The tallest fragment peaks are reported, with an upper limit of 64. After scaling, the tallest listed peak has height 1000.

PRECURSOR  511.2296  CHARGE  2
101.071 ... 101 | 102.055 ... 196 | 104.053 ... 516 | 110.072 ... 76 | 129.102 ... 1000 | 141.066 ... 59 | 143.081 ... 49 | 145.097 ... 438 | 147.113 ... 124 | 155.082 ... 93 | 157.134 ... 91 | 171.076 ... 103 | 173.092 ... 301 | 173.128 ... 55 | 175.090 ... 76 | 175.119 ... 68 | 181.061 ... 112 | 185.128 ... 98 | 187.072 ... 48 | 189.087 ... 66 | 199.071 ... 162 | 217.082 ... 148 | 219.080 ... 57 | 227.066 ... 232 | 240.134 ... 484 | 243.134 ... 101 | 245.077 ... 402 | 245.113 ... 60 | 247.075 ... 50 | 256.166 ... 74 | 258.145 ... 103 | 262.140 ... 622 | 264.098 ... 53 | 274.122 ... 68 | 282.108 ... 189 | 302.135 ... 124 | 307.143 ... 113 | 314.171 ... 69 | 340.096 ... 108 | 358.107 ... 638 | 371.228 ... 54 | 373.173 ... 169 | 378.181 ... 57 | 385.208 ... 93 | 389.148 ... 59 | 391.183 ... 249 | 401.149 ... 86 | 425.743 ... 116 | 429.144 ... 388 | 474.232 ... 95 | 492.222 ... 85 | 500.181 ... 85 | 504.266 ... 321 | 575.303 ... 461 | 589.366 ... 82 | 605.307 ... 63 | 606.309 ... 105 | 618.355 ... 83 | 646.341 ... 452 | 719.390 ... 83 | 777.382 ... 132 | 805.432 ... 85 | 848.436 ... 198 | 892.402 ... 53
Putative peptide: EDMAALEKD, 0.99
PTMs: none; Molecular formula: C41H68N10O18S; Mass error: +1.2 ppm; Precursor neutral mass: 1020.445 Da
Peak labels:
ion	m/z
a1	102.055
imm. M	104.053
internal-AA	143.081
internal-AL-CO	157.134
internal-AL	185.128
a2	217.082
internal-DM-CO	219.080
b2-H2O	227.066
internal-EK-H2O	240.134
internal-LE	243.134
b2	245.077
y2-NH3	245.113
internal-DM	247.075
internal-AAL	256.166
internal-EK	258.145
y2	262.140
internal-MAA	274.122
internal-ALE	314.171
b3-H2O	358.107
internal-LEK	371.228
y3-H2O	373.173
internal-AALE	385.208
internal-DMAA	389.148
y3	391.183
b4-H2O	429.144
b5-H2O	500.181
y4	504.266
y5	575.303
y6	646.341
y7	777.382
y8	892.402

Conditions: Origin (species): Homo sapiens. Sarkosyl-insoluble pellets dissolved in hexafluoroisopropanol, dried, reduced/alkylated in urea, digested with Lys-C then trypsin, desalted on C18/Poros R3 stage tips; label-free LC-MS/MS on Q Exactive Plus Orbitrap. Recorded for this sample: material: brain; extract: sarkosyl-insoluble fraction; clinical group: Parkinson's disease; method: label-free LC-MS/MS, Q Exactive Plus. Digestion protease: trypsin. Fragment ions were generated by HCD.